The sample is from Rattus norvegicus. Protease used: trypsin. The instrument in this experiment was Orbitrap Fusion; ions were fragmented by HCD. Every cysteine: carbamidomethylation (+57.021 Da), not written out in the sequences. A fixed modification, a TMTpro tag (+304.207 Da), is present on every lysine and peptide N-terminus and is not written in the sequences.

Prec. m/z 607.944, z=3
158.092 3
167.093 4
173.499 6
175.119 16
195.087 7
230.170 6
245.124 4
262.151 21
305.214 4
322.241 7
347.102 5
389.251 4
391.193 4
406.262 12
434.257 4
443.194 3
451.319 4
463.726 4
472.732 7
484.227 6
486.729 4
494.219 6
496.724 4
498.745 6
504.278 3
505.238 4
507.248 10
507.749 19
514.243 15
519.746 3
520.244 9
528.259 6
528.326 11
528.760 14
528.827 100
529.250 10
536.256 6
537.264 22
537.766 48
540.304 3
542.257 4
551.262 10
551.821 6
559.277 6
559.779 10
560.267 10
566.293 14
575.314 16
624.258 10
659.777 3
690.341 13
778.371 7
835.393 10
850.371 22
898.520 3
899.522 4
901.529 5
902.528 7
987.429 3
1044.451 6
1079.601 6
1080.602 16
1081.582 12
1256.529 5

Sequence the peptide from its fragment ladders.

Precursor record: m/z 607.944 | charge 3+ | neutral mass 1820.810 Da.

y series, C-terminal residue first, counted from water plus a proton (19.018):
y1 175.119: +156.101 = R
y2 262.151: +87.032 = S
y3 391.193: +129.042 = E
y4 504.278: +113.085 = L/I
y5 575.314: +71.036 = A
y6 690.341: +115.027 = D
y7 850.371: +160.030 = C(+57.02)
y8 987.429: +137.058 = H
y9 1044.451: +57.022 = G
y11 1256.529: +212.078 = a mass that would fit D + P
MH+ - last y ion: 565.29 = a mass that would fit C(+57.02) + T, or M(+15.99) + N, after taking off the terminal +304.21

The b ions, taken from the N-terminus, build up from a proton (1.007):
b1 406.262: +405.255 = T with the terminal +304.21
b2 566.293: +160.031 = C(+57.02)
b4 778.371: +212.078 = a mass that would fit D + P
b5 835.393: +57.022 = G

Sequence with mass gaps: TC[gap 212.078]GHCDALESR. Any L could be I.

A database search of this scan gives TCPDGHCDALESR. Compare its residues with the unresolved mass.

212.078 Da is PD, whose residues add up to 212.080.
The whole peptide comes to 1820.811 Da, against 1820.810 measured.

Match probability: 0.99
Fragment matches: y7 850.37; y2 262.15; y1 175.12; y5 575.31; b2 566.29; y6 690.34; b1 406.26; b5 835.39; b8++ 624.26; b4 778.37; y9 1044.45; y8++ 494.22; CDA internal 347.10; y11 1256.53; intact tag 305.21; b6++ 486.73; y2-NH3 245.12; y3 391.19; y1-NH3 158.09; y4 504.28; b9++ 659.78; y8 987.43